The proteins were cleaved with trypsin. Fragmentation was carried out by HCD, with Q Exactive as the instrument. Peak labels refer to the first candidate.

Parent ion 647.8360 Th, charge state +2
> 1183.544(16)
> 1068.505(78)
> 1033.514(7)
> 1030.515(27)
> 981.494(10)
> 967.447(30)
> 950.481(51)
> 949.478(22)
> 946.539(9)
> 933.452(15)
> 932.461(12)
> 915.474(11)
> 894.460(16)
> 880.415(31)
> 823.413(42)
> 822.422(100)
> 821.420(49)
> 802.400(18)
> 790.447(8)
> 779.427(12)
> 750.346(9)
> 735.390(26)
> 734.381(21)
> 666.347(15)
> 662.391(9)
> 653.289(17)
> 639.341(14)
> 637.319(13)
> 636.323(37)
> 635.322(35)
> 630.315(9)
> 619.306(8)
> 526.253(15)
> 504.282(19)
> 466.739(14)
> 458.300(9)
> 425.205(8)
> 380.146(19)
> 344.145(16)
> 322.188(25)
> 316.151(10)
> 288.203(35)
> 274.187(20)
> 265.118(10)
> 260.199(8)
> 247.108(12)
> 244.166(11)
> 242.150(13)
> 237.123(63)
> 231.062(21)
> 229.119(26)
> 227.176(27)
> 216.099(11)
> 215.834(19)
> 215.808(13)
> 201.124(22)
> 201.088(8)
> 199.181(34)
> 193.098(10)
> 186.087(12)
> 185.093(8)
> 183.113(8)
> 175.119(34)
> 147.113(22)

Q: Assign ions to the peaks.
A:
m/z 175.119: y1
m/z 322.188: y2
m/z 653.289: y5
m/z 880.415: y8
m/z 967.447: y9
m/z 1068.505: y10
m/z 227.176: b2
m/z 199.181: a2

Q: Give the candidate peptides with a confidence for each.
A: LLTSGGLSEDFR - almost certain
Probable second peptide in the scan: DDIQSVMTEVR/2 at m/z 646.81, with b2 231.062, y2 274.187, b3 344.145, y4 504.282, y5 635.322, y7 821.420, y8 949.478